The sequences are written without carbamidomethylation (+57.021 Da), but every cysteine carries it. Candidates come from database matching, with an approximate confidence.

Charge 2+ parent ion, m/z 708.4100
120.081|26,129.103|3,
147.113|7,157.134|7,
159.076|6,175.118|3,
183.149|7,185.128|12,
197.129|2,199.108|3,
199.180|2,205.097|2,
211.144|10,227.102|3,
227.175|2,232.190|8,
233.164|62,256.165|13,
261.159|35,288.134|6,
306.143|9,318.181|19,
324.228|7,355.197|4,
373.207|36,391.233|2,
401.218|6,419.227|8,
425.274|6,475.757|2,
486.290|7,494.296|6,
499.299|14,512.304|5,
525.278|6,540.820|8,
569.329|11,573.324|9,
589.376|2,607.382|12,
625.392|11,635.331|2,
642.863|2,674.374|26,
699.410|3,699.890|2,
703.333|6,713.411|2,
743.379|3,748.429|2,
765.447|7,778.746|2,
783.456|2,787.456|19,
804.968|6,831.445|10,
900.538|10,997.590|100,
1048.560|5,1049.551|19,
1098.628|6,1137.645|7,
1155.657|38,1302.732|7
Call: LFGTPLLTSLPEK
Probability correct: 0.99
Modifications: none; Elemental formula: C67H110N14O19; Calculated monoisotopic mass: 1414.8072 Da; Precursor error: -1.2 ppm; Species: Homo sapiens; Observed mass: 1414.805 Da
Peak labels: 147.113 y1, 373.207 y3, 486.290 y4, 573.324 y5, 674.374 y6, 787.456 y7, 900.538 y8, 997.590 y9, 499.299 y9++, 1098.628 y10, 1155.657 y11, 1302.732 y12, 261.159 b2, 318.181 b3, 419.227 b4, 129.103 y1-H2O, 355.197 y3-H2O, 540.820 y10-H2O++, 1137.645 y11-H2O, 569.329 y11-H2O++, 642.863 y12-H2O++, 401.218 b4-H2O, 233.164 a2, 391.233 a4, 699.410 parent-H2O++, 699.890 parent-NH3++, 159.076 internal-GT, 183.149 internal-PL-CO, 199.108 internal-TP, 199.180 internal-LL-CO, 205.097 internal-FG, 211.144 internal-PL, 227.102 internal-PE, 227.175 internal-LL, 288.134 internal-FGT-H2O, 306.143 internal-FGT, 324.228 internal-PLL, 425.274 internal-TPLL, 512.304 internal-PLLTS, 625.392 internal-PLLTSL, 120.081 F immonium

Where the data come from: The sample was sourced from Homo sapiens. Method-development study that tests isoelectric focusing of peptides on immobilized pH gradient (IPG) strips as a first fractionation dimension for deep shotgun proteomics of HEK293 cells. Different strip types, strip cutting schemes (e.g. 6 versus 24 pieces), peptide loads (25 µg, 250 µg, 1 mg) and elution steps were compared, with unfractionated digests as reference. Sample conditions: run type: fraction series; strain: HEK293; material: cells; fraction: 15. Fragmented by HCD.